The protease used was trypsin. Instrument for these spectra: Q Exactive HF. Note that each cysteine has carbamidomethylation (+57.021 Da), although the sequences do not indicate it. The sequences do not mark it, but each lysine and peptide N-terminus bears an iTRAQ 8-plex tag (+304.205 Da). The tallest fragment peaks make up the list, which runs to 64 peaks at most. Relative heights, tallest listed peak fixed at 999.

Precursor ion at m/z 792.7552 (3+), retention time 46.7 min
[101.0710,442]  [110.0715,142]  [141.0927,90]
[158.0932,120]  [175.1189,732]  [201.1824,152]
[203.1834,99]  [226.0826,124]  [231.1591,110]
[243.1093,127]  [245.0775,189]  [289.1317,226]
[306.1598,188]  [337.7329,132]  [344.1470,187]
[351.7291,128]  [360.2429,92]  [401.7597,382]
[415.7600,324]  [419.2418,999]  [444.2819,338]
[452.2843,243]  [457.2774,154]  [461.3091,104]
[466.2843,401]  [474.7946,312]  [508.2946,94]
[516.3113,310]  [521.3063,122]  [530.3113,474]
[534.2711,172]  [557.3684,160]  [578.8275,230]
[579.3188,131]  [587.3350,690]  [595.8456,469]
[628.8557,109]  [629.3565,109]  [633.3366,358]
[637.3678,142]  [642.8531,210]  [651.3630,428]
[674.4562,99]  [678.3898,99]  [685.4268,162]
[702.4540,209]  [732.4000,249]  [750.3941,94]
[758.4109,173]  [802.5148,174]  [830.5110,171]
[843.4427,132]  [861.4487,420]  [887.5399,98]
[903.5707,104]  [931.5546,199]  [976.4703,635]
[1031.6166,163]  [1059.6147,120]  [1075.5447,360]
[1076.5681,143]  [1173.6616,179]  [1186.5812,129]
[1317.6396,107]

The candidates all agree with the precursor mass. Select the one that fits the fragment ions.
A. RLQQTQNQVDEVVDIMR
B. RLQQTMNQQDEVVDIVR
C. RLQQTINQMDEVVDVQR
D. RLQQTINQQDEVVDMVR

Answer: A
Per candidate, the matched b and y ions number 24 for A, 9 for B, 9 for C and 9 for D.

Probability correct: 99%
Peak labels:
| m/z | ion |
|---|---|
| 175.12 | y1+ |
| 306.16 | y2+ |
| 419.24 | y3+ |
| 534.27 | y4+ |
| 633.34 | y5+ |
| 732.40 | y6+ |
| 861.45 | y7+ |
| 976.47 | y8+ |
| 1075.54 | y9+ |
| 1317.64 | y11+ |
| 461.31 | b1+ |
| 231.16 | b1++ |
| 702.45 | b3+ |
| 351.73 | b3++ |
| 830.51 | b4+ |
| 415.76 | b4++ |
| 931.55 | b5+ |
| 466.28 | b5++ |
| 1059.61 | b6+ |
| 530.31 | b6++ |
| 1173.66 | b7+ |
| 587.34 | b7++ |
| 651.36 | b8++ |
| 758.41 | b10++ |
| 158.09 | y1-NH3+ |
| 289.13 | y2-NH3+ |
| 843.44 | y7-H2O+ |
| 1186.58 | y10-NH3+ |
| 557.37 | b2-NH3+ |
| 685.43 | b3-NH3+ |
| 457.28 | b5-H2O++ |
| 521.31 | b6-H2O++ |
| 578.83 | b7-NH3++ |
| 642.85 | b8-NH3++ |
| 674.46 | a3+ |
| 802.51 | a4+ |
| 903.57 | a5+ |
| 1031.62 | a6+ |
| 243.11 | internal QN |
| 245.08 | internal DE |
| 344.15 | internal VDE |
| 101.07 | Imm-Q |